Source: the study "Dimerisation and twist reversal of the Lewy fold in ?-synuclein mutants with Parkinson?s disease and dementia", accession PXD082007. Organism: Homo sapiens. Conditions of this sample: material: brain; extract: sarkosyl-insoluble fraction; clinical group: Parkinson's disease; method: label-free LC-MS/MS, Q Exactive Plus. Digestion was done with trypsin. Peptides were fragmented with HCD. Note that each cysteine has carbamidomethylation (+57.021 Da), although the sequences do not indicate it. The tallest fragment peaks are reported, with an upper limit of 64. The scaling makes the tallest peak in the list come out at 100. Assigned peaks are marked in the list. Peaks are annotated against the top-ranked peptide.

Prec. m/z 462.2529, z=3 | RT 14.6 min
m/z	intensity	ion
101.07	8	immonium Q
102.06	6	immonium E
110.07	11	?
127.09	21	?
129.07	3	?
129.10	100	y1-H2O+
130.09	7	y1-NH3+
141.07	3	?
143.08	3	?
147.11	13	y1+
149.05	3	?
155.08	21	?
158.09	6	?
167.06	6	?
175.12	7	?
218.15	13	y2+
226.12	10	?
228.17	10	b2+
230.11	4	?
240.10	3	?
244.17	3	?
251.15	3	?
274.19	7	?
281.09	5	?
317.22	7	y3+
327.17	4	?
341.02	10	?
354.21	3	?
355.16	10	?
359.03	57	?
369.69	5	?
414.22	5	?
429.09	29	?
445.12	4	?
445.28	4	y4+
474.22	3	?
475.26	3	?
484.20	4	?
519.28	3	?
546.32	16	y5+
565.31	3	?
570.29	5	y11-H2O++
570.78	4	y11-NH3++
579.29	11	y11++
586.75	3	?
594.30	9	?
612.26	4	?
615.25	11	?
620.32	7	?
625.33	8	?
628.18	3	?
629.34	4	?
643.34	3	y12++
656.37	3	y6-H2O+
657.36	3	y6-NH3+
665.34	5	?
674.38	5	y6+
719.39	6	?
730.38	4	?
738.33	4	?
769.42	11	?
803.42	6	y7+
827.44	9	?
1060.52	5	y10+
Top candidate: VKPGAEEQTQVAK (prob. 0.99)
Mods: none | Molecular formula: C59H101N17O21 | Theoretical neutral mass: 1383.7358 Da | Precursor error: +0.8 ppm | Bonds covered: 10 of 12 | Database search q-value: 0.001 | Species: Homo sapiens | Measured neutral mass: 1383.737 Da | Termini: one end was not made by the enzyme | Residues whose order the peaks leave open: G4-E6